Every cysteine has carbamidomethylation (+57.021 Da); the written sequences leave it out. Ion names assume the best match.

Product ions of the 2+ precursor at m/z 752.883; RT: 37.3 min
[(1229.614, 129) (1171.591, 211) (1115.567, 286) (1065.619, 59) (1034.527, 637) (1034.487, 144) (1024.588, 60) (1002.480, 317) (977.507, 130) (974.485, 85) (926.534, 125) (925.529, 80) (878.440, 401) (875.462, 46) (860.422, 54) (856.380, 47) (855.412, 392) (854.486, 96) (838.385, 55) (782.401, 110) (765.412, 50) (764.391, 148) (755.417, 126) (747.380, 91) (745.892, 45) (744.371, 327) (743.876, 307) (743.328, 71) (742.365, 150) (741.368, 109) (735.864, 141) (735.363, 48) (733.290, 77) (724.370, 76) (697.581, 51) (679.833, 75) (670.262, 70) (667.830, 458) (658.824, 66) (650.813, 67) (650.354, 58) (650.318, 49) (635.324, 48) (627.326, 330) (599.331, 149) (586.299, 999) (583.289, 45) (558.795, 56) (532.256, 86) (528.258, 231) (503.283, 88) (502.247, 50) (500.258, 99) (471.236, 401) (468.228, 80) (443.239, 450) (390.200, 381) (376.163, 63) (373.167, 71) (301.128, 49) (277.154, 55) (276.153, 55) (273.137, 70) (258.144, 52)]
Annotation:
m/z 276.153: y2
m/z 390.200: y3
m/z 503.283: y4
m/z 650.354: y5
m/z 764.391: y6
m/z 878.440: y7
m/z 977.507: y8
m/z 1034.527: y9
m/z 1171.591: y10
m/z 586.299: y10^2+
m/z 667.830: y11^2+
m/z 724.370: y12^2+
m/z 471.236: b4
m/z 528.258: b5
m/z 627.326: b6
m/z 741.368: b7
m/z 855.412: b8
m/z 1002.480: b9
m/z 1115.567: b10
m/z 1229.614: b11
m/z 679.833: b12^2+
m/z 258.144: y2-H2O
m/z 860.422: y7-H2O
m/z 658.824: y11-H2O^2+
m/z 838.385: b8-NH3
m/z 443.239: a4
m/z 599.331: a6
m/z 974.485: a9
m/z 743.876: parent-H2O^2+
m/z 744.371: parent-NH3^2+
m/z 273.137: internal YH-CO
m/z 277.154: internal LY
m/z 301.128: internal YH
m/z 376.163: internal NNF
Likeliest peptide: GLYHGVNNFINEK
Match confidence: 0.99
Also possible: n/a
Calculated mass: 1503.7470 Da; Matched intensity: 77%; Precursor neutral mass: 1503.751 Da; Residues whose order the peaks leave open: none

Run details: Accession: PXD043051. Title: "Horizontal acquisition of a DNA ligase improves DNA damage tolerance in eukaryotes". Source organism: Adineta vaga. Experimental condition: material: whole animal soluble protein extract. The peptides result from digestion with trypsin. The peptides were measured on timsTOF Pro.